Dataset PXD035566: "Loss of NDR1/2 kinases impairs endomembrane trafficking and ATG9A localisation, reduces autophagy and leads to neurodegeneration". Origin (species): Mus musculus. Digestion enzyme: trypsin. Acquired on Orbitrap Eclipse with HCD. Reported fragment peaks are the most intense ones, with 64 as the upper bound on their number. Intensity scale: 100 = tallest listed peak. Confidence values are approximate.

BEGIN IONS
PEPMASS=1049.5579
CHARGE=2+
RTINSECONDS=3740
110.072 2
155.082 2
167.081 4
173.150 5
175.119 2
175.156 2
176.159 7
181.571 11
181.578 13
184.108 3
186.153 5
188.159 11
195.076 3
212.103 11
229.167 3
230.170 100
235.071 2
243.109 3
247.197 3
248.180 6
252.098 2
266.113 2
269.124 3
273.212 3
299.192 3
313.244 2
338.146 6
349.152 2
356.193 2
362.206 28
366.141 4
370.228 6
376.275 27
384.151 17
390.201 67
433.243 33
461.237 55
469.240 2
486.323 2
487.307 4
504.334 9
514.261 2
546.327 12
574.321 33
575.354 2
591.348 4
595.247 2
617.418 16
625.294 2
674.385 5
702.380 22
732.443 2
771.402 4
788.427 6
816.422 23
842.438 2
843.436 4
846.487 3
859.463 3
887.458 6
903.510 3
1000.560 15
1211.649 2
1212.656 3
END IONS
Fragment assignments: 230.170 whole tag | 390.201 b1 | 461.237 b2 | 574.321 b3 | 433.243 a2 | 362.206 a1 | 376.275 y1 | 816.422 b5 | 702.380 b4 | 384.151 internal-PGGGD | 617.418 y3 | 1000.560 y8 | 546.327 a3 | 212.103 internal-PN | 504.334 y2 | 887.458 b6 | 788.427 a5 | 674.385 a4 | 487.307 y2-NH3 | 903.510 y7 | 859.463 a6 | 846.487 y6 | 269.124 internal-NPG | 184.108 internal-PN-CO | 243.109 internal-QN | 155.082 internal-PG | 732.443 y4 | 486.323 y2-H2O | 1211.649 y10 | 356.193 internal-IQN
Suggested sequence: [+229.1629]-C[+57.0215]AIQNAPNPGGGDLQK[+229.1629] (confident, 99%)
Error: -1.4 ppm
Bonds covered: 13 of 15
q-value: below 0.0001
Species: Mus musculus
Neutral mass: 2097.101 Da